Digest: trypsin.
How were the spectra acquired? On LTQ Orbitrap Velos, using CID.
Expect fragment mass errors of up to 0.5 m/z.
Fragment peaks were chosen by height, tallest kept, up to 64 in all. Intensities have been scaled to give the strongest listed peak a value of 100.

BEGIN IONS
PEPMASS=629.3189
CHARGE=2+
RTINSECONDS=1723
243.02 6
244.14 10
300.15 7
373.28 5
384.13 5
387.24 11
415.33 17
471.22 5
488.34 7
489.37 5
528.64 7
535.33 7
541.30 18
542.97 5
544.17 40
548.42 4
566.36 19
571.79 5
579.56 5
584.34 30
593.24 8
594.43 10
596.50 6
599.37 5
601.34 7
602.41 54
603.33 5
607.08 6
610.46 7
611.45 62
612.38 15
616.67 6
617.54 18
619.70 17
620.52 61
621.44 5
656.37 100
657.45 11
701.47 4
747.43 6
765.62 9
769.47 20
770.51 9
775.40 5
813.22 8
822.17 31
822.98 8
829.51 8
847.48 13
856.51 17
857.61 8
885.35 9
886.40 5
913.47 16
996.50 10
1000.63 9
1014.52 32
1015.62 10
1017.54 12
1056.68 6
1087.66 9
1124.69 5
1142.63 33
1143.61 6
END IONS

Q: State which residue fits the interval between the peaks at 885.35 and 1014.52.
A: gap=129.17; residue=glutamate (E); residue mass=129.04

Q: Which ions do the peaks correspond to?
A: y2 at 244.14; y3 at 373.28; y4 at 488.34; y5-H2O at 541.30; y11(2+) at 544.17; b7-H2O at 584.34; b7 at 602.41; b7 13C at 603.33; parent-H2O(2+) at 620.52; y6 at 656.37; y6 13C at 657.45; y7 at 769.47; y8 at 856.51; y8 13C at 857.61; b10 at 885.35; b10 13C at 886.40; y9 at 913.47; b11-H2O at 996.50; y10 at 1000.63; b11 at 1014.52; b11 13C at 1015.62; y11 at 1087.66; b12-H2O at 1124.69; b12 at 1142.63; b12 13C at 1143.61

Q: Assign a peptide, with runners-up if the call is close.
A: GLSSGSLPADEKP
Reliability: near certain, 99%

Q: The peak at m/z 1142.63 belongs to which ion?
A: The peak at m/z 1142.63 is assigned to b12, which represents the first 12 residues (GLSSGSLPADEK), charge 1+.